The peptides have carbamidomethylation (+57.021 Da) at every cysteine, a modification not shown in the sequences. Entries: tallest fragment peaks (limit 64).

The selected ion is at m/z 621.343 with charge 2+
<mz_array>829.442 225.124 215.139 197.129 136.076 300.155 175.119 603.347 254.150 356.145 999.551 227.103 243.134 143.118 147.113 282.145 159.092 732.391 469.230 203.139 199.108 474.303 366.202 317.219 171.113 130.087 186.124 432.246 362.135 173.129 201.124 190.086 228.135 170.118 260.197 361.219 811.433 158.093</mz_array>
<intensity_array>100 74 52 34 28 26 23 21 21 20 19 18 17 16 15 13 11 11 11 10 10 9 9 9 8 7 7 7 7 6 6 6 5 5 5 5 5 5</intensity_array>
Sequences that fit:
1. ELGLPEEIVSR [0.99]
Modified residues: none
Elemental formula: C54H92N14O19
Matched intensity: 70%
Cleavages seen: 8 of 10
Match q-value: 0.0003
Order not fixed by the main ion series: E1-L2, V9-S10
Matched peaks: 829.442 y7+, 225.124 b2-H2O+, 215.139 a2+, 300.155 b3+, 175.119 y1+, 603.347 y5+, 356.145 int PEE, 999.551 y9+, 227.103 int PE, 243.134 b2+, 143.118 int LG-CO, 282.145 b3-H2O+, 732.391 y6+, 469.230 int LPEE, 199.108 int PE-CO, 474.303 y4+, 171.113 int LG, 361.219 y3+, 811.433 y7-H2O+, 158.093 y1-NH3+

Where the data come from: This one is from Equus caballus. Digestion protease: trypsin. Instrument = Q Exactive.